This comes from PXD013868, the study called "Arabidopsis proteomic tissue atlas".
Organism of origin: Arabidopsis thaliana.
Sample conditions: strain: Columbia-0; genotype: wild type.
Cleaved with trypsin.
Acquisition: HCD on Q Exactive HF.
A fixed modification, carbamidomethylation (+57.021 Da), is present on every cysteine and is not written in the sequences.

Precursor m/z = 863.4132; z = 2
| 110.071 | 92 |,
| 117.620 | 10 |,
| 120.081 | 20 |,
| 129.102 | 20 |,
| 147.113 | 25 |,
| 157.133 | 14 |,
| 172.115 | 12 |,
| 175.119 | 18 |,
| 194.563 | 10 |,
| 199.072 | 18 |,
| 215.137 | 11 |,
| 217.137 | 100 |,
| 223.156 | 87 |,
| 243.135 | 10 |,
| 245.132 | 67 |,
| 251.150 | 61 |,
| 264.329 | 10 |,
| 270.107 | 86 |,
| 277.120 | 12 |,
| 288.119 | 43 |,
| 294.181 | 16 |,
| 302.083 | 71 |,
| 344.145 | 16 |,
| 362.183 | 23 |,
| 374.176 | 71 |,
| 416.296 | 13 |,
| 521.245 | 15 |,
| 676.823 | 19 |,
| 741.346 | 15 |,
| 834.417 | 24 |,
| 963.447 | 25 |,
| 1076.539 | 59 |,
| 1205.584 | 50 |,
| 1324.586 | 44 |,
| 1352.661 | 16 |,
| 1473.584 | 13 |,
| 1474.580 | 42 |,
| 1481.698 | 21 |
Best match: MLEFELECEEIRK, almost certain, 99%
Chemical formula: C74H120N18O25S2; Theoretical neutral mass: 1724.8113 Da; Explained intensity: 46%; Bond coverage: 8 of 12; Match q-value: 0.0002; Observed mass: 1724.812 Da; Stretches of unproven order: M1-L2, C8-E10, I11-R12
Marked peaks: immonium F (120.081); y1-H2O (129.102); y1 (147.113); internal LE-CO (215.137); a2 (217.137); internal LE (243.135); b2 (245.132); internal EF (277.120); b3 (374.176); y3 (416.296); b4 (521.245); y10++ (676.823); y11++ (741.346); y6 (834.417); y7 (963.447); y8 (1076.539); y9 (1205.584); y10 (1352.661); y11 (1481.698)